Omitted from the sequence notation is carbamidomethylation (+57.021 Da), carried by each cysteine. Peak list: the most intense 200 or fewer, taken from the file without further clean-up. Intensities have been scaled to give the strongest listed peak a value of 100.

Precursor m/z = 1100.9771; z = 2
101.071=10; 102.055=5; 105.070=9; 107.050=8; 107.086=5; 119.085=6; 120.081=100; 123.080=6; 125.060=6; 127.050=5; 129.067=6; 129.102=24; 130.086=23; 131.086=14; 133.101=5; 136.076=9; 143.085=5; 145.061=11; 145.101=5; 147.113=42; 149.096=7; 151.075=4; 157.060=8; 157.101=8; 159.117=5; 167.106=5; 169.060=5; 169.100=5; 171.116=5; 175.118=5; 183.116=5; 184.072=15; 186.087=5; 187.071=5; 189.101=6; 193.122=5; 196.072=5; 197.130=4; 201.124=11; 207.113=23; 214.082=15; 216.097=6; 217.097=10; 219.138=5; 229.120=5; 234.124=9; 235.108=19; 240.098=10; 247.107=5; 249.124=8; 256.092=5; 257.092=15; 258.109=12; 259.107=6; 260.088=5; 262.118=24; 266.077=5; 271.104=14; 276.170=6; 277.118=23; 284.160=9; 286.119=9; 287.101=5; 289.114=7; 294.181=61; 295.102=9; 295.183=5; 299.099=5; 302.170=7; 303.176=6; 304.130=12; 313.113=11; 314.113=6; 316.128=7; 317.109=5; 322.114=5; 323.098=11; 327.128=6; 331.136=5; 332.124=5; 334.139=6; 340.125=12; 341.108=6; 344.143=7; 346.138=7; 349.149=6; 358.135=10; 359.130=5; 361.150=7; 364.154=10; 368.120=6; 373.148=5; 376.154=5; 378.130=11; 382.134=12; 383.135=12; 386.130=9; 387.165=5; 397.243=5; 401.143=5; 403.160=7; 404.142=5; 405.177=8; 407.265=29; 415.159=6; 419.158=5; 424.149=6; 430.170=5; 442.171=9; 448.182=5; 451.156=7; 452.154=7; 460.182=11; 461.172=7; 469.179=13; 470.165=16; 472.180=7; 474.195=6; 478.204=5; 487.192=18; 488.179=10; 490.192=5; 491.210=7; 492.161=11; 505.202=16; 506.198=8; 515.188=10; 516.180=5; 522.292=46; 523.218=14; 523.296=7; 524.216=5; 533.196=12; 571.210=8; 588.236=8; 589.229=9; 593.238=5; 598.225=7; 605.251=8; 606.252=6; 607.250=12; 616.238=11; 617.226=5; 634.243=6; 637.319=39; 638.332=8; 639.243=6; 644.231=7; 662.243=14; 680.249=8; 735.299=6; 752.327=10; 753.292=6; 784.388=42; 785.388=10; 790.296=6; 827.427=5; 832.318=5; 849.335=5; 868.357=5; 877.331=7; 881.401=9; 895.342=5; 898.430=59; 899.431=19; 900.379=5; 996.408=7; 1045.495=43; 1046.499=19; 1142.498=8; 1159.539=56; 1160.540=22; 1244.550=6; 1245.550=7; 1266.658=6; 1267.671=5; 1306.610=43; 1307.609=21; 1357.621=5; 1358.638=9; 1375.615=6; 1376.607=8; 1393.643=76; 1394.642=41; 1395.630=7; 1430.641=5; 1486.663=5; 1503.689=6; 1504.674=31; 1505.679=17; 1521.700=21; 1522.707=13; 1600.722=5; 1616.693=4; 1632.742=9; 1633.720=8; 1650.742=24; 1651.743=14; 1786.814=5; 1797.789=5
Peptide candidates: {"GSGSS(fo)FEQSFNFNFDDLFK": "90%"}
Neutral mass: 2199.940 Da; Order taken from the database: G1-S2, G3-S4
Fragment assignments: 101.071 immonium Q, 102.055 immonium E, 120.081 immonium F, 127.050 b(2)-H2O, 129.102 y(1)-H2O, 130.086 y(1)-NH3, 145.061 b(2), 147.113 y(1), 184.072 b(3)-H2O, 201.124 internal DL-CO, 207.113 internal SF-CO, 216.097 internal QS, 217.097 internal SF-H2O, 229.120 internal DL, 234.124 internal FN-CO, 235.108 internal SF, 240.098 internal EQ-H2O, 249.124 internal FE-CO, 258.109 internal EQ, 259.107 internal FE-H2O, 260.088 internal GSS(fo), 262.118 internal FN, 271.104 b(4)-H2O, 276.170 y(2)-H2O, 277.118 internal FE, 289.114 b(4), 294.181 y(2), 295.183 y(2) 13C, 344.143 internal DDL, 349.149 internal SFN, 378.130 internal FDD, 386.130 b(5)-H2O, 387.165 internal FEQ-H2O, 404.142 b(5), 405.177 internal FEQ, 407.265 y(3), 491.210 internal FDDL, 522.292 y(4), 523.296 y(4) 13C, 524.216 internal FNFD, 533.196 b(6)-H2O, 637.319 y(5), 662.243 b(7)-H2O, 680.249 b(7), 784.388 y(6), 785.388 y(6) 13C, 790.296 b(8)-H2O, 877.331 b(9)-H2O, 881.401 y(7)-NH3, 895.342 b(9), 898.430 y(7), 899.431 y(7) 13C, 1045.495 y(8), 1046.499 y(8) 13C, 1159.539 y(9), 1160.540 y(9) 13C, 1306.610 y(10), 1307.609 y(10) 13C, 1376.607 y(11)-NH3, 1393.643 y(11), 1394.642 y(11) 13C, 1503.689 y(12)-H2O, 1504.674 y(12)-NH3, 1505.679 y(12)-NH3 13C, 1521.700 y(12), 1522.707 y(12) 13C, 1632.742 y(13)-H2O, 1633.720 y(13)-NH3, 1650.742 y(13), 1651.743 y(13) 13C

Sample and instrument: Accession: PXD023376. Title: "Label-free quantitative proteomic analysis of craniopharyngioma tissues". Organism: Homo sapiens. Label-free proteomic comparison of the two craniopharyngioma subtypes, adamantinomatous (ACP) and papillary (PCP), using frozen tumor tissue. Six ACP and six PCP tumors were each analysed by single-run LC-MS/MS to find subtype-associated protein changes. Digestion protease: trypsin. The peptide ions were fragmented by HCD; the mass spectrometer was Q Exactive Plus.